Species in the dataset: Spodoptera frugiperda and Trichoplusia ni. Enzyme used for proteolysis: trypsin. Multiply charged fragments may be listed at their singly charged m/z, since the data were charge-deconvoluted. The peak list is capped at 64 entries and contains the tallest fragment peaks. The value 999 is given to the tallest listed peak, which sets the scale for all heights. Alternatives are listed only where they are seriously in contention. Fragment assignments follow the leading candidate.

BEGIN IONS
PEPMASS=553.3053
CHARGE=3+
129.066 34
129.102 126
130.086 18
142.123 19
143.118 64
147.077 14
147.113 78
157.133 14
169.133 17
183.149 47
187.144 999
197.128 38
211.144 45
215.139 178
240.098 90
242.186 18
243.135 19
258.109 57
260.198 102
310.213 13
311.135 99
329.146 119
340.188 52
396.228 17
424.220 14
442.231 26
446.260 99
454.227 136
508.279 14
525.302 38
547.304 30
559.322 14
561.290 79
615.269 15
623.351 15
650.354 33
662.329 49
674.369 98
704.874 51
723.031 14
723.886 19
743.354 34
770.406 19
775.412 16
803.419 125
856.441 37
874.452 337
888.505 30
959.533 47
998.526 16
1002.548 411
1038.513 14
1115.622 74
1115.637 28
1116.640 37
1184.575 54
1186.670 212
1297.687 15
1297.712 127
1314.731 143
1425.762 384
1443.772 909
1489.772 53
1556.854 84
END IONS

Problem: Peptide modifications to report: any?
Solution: None to report.

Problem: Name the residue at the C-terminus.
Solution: K = lysine.

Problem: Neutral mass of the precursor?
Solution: In daltons, 1656.894, from (m/z − 1.00728) × 3.

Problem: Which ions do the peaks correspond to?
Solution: {"147.11": "y1", "260.20": "y2", "446.26": "y4", "561.29": "y5", "674.37": "y6", "803.42": "y7", "874.45": "y8", "1002.55": "y9", "1115.64": "y10", "1186.67": "y11", "1314.73": "y12", "1443.77": "y13", "1556.85": "y14", "215.14": "b2", "129.10": "y1-H2O", "130.09": "y1-NH3", "242.19": "y2-H2O", "856.44": "y8-H2O", "1297.71": "y12-NH3", "1425.76": "y13-H2O", "197.13": "b2-H2O", "454.23": "b4-H2O", "187.14": "a2", "547.30": "p-H2O(3+)", "240.10": "int EQ-H2O", "243.14": "int IE", "258.11": "int EQ", "311.14": "int EQA-H2O", "329.15": "int EQA", "442.23": "int IEQA", "1116.64": "y10 iso1"}

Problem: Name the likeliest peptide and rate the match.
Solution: {"TIEQAIKAEIDGELK": "99%"}

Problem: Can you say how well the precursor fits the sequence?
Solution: By calculation the m/z is 553.3051, which means an error of +0.4 ppm.